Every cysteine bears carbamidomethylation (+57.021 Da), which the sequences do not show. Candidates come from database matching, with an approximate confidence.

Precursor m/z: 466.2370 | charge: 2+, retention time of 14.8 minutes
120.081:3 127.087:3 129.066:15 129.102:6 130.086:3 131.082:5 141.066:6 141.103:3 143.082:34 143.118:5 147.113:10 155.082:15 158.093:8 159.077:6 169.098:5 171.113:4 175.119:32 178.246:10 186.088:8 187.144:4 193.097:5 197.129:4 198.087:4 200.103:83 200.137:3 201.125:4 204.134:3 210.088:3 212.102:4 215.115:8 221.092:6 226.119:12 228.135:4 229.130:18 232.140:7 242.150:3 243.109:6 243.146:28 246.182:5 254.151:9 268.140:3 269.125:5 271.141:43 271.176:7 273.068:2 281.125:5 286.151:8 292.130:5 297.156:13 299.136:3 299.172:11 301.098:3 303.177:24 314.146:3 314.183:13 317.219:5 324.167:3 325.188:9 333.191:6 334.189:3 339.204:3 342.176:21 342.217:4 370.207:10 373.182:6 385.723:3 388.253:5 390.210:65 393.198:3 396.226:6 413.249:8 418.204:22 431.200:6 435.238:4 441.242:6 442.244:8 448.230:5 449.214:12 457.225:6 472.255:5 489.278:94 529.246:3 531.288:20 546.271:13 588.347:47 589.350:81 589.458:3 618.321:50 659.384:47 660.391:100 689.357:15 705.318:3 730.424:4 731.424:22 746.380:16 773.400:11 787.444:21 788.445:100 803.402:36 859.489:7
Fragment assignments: 175.119 [y1+], 232.140 [y2+], 303.177 [y3+], 418.204 [y4+], 531.288 [y5+], 618.321 [y6+], 689.357 [y7+], 746.380 [y8+], 803.402 [y9+], 129.066 [b2+], 186.088 [b3+], 243.109 [b4+], 314.146 [b5+], 215.115 [y2-NH3+], 286.151 [y3-NH3+], 393.198 [y9-H2O++], 158.093 [a3+], 457.225 [parent-H2O++]
Top hit: GAGGASLDAGR
Chance of being right: 90%
Could also be: none found
Modifications: none | Formula: C36H62N14O15 | Monoisotopic mass: 930.4519 Da | Mass error: +8.1 ppm | Bonds covered: 9 of 10 | Precursor neutral mass: 930.459 Da
Further peaks fit a co-eluting peptide: AAGAAVVGTGR, 2+, precursor 465.26. Ions: 143.082 [b2+], 200.103 [b3+], 271.141 [b4+], 342.176 [b5+], 390.210 [y4+], 489.278 [y5+], 588.347 [y6+], 659.384 [y7+], 730.424 [y8+], 787.444 [y9+]

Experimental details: The sample was sourced from Moorella thermoacetica ATCC 39073. Sample conditions: strain: ATCC 39073. The sample was digested using trypsin. Instrument: Orbitrap Fusion Lumos; fragmentation: HCD.